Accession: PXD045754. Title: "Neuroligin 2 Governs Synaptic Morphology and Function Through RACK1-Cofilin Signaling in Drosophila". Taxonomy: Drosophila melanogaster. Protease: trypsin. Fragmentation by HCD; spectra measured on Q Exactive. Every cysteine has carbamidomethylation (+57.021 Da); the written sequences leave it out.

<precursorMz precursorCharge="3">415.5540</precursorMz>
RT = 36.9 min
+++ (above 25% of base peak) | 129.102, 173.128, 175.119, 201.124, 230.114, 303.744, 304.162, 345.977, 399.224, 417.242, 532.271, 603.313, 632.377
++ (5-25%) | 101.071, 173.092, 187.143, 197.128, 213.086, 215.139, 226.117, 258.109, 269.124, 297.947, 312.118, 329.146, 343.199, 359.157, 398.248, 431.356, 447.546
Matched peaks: 175.119: y_1, 304.162: y_2, 417.242: y_3, 532.271: y_4, 603.313: y_5, 215.139: b_2, 343.199: b_3, 197.128: b_2-H2O, 187.143: a_2, 230.114: int. TQ, 258.109: int. QE, 329.146: int. QEA, 359.157: int. TQE, 399.224: int. VADL, 101.071: imm. Q
Suggested sequence: LTQEAVADLER
Conf.: 0.99
Other contenders: nothing close
Formula: C52H89N15O20
Mass error: -0.5 ppm
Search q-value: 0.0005
Observed mass: 1243.640 Da